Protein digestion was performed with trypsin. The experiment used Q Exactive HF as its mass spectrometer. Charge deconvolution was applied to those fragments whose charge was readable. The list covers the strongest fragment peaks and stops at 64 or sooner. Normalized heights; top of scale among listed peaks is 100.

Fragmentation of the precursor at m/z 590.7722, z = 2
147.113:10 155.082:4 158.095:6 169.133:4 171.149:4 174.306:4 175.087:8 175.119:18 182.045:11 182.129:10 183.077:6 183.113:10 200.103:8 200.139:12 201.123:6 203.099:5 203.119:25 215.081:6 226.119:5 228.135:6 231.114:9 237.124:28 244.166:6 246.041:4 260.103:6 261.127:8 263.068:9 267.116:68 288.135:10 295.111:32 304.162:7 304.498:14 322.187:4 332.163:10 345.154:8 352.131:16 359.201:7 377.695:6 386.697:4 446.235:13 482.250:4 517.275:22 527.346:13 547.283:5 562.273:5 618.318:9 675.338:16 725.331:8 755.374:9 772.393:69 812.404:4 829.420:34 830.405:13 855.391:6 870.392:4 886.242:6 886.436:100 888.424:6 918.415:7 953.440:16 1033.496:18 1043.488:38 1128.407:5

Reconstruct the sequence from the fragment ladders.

Neutral precursor mass: 1179.530 Da, from m/z 590.7722 at charge 2+.

Stepping through the y ions from the C-terminus, beginning from water plus a proton (19.018):
y2 203.099: +184.081 = perhaps P + S (order unknown)
y3 359.201: +156.102 = R
y4 446.235: +87.034 = S
y5 517.275: +71.040 = A
y6 618.318: +101.043 = T
y7 675.338: +57.020 = G
y8 772.393: +97.055 = P
y9 829.420: +57.027 = G
y10 886.436: +57.016 = G
y11 1033.496: +147.060 = F
Between the last y ion and the whole peptide (MH+): 147.04 = M(+15.99)

b series, read from the N-terminus, beginning at a proton (1.007):
b2 295.111: +294.104 = perhaps F + M(+15.99), or M + Y (order unknown)
b3 352.131: +57.020 = G

The steps fix M(ox)FGGPGTASR(184.081 Da), where a mass stands for residues that they leave open.

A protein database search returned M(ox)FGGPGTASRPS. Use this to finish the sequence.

184.081 Da is PS, whose residues add up to 184.085.
Whole peptide: calculated 1179.534 Da, measured 1179.530.

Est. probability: 99%
Peaks accounted for:
886.436: y10
772.393: y8
267.116: a2
829.420: y9
295.111: b2
517.275: y5
1033.496: y11
675.338: y7
352.131: b3
446.235: y4
288.135: b3-CH4SO
618.318: y6
755.374: y8-NH3
231.114: b2-CH4SO
345.154: b4-CH4SO
359.201: y3
377.695: y8-H2O(2+)
203.099: y2
386.697: y8(2+)
155.082: GP internal